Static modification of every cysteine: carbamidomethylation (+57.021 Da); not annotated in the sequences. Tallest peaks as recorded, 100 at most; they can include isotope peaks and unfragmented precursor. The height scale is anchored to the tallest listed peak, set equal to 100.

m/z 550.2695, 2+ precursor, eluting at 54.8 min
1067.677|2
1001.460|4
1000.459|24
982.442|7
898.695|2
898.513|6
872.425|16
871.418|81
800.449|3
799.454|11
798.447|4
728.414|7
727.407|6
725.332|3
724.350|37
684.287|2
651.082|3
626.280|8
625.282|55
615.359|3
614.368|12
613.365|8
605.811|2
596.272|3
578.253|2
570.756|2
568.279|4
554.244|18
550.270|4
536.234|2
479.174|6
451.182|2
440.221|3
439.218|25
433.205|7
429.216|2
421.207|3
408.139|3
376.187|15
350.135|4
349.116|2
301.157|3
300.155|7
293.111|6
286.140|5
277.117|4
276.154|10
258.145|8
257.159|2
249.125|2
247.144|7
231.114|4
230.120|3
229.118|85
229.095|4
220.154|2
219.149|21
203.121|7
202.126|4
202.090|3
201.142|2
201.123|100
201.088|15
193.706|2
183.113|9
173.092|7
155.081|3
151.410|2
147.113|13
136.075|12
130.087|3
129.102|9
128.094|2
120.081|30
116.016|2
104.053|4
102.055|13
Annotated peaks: 147.11 y1 +K; 276.15 y2 +E; 439.22 y3 +Y; 554.24 y4 +D; 625.28 y5 +A; 724.35 y6 +V; 871.42 y7 +F; 1000.46 y8 +E; 229.12 b2 +VE; 376.19 b3 +F; 129.10 y1-H2O; 130.09 y1-NH3; 258.15 y2-H2O; 421.21 y3-H2O; 536.23 y4-H2O; 982.44 y8-H2O; 201.12 a2; 550.27 prec 2+; 219.15 int. FV-CO; 247.14 int. FV; 249.13 int. EF-CO; 277.12 int. EF; 286.14 int. VAD; 293.11 int. YE; 350.14 int. ADY; 408.14 int. DYE; 433.21 int. FVAD; 479.17 int. ADYE; 102.06 immonium E; 120.08 immonium F; 136.08 immonium Y; 202.13 a2 iso1; 220.15 int. FV-CO iso1; 230.12 b2 iso1; 440.22 y3 iso1; 626.28 y5 iso1; 872.43 y7 iso1; 1001.46 y8 iso1
Shortlist:
#1 VEFVADYEK: 99%
Modifications: none
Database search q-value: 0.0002
From protein: RNA helicase (AXG93_3384s1470, A0A176WGC9)
Precursor neutral mass: 1098.524 Da

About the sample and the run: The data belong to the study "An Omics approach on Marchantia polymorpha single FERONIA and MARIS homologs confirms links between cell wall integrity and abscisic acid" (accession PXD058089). Taxonomy: Marchantia polymorpha. Conditions of this sample: run type: fraction series; material: thallus with rhizoids; pooled conditions: Tak-1, Tak-2, Mpfer-1, Mpmri-1; extract: strong cation exchange fractionation; fraction: SCX fraction 5. Proteins were proteolysed with trypsin. Peptides were fragmented with HCD and the spectra were recorded on Q Exactive Plus.